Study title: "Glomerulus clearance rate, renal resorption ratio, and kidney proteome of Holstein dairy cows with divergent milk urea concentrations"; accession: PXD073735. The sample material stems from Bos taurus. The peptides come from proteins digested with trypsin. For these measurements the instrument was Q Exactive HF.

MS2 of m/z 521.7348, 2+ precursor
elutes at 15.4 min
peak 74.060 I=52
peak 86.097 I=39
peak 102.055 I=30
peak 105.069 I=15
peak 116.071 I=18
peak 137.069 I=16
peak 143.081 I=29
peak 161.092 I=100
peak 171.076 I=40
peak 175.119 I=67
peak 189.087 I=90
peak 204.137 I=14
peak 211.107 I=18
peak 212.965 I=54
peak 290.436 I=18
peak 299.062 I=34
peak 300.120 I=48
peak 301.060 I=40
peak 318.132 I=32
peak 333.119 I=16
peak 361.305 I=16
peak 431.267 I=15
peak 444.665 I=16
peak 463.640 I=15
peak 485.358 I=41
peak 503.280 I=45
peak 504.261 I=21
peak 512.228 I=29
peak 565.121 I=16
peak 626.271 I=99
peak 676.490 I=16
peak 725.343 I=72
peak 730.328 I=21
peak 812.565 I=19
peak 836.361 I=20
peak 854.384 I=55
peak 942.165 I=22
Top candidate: TSEVNC(+71.04)YR, confident
Modified residues: propionamide on C6; Mass error: +0.1 ppm; From protein: CCHC-type zinc finger nucleic acid binding protein (CNBP, Q3T0Q6); Residues: 146-153; Taxon: Bos taurus; Order taken from the database: T1-S2, C6-Y7
Annotation: 161.09 -> a2 | 626.27 -> y4 | 189.09 -> b2 | 725.34 -> y5 | 175.12 -> y1 | 854.38 -> y6 | 74.06 -> a1 | 300.12 -> b3-H2O | 171.08 -> b2-H2O | 318.13 -> b3 | 102.06 -> imm(E) | 512.23 -> y3